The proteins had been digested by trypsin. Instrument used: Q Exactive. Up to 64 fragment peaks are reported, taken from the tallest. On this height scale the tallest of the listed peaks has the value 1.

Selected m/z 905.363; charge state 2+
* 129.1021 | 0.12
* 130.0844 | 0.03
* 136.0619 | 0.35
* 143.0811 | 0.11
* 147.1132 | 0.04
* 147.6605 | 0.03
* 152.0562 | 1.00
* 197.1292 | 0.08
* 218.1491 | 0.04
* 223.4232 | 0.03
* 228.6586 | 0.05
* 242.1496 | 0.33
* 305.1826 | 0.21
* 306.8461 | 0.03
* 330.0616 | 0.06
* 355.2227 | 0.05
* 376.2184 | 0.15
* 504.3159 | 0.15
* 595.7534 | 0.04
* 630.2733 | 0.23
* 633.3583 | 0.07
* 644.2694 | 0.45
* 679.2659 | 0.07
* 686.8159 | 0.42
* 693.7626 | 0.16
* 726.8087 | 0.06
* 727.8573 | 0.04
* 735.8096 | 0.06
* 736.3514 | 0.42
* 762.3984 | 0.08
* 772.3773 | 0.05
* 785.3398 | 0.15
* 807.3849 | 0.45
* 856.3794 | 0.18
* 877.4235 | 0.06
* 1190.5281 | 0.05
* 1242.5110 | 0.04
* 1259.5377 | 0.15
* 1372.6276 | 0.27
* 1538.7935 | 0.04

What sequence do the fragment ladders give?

In neutral form, the 2+ precursor at m/z 905.363 has a mass of 1808.711 Da.

y series from the C-terminal end, starting value H2O + H+ (19.018):
y1 147.1132: +128.0954 = K
y2 218.1491: +71.0359 = A
y3 305.1826: +87.0335 = S
y4 376.2184: +71.0358 = A
y5 504.3159: +128.0975 = K
y6 633.3583: +129.0424 = E
y7 762.3984: +129.0401 = E
y8 877.4235: +115.0251 = D
Spacing between the final y ion and MH+: 932.30 = an unread stretch

The b ladder begins at 1.007 (a proton) and is read from the N-terminus:
b2 143.0811: +142.0738 = tentatively A + A
b3 242.1496: +99.0685 = V

The complement of y 877.4235 lies 691.15 from b 242.1496: an unread stretch

Sequence with mass gaps: <142.0738>V<691.15>DEEKASAK.

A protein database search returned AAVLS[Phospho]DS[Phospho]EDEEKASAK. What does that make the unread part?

142.0738: AA, 142.074 by calculation
691.15: LS[Phospho]DS[Phospho]E, 691.150 by calculation
Its calculated mass is 1808.712 Da, and the precursor gives 1808.711.

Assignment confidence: very high, 99%
Fragment matches: 147.1132 y1 +K, 218.1491 y2 +A, 305.1826 y3 +S, 376.2184 y4 +A, 504.3159 y5 +K, 633.3583 y6 +E, 762.3984 y7 +E, 877.4235 y8 +D, 143.0811 b2 +AA, 242.1496 b3 +V, 129.1021 y1-H2O, 130.0844 y1-NH3, 1190.5281 y11-H3PO4, 595.7534 y11-H3PO4++, 679.2659 y12-H3PO4++, 735.8096 y13-H3PO4++, 785.3398 y14-H3PO4++, 856.3794 parent-H3PO4++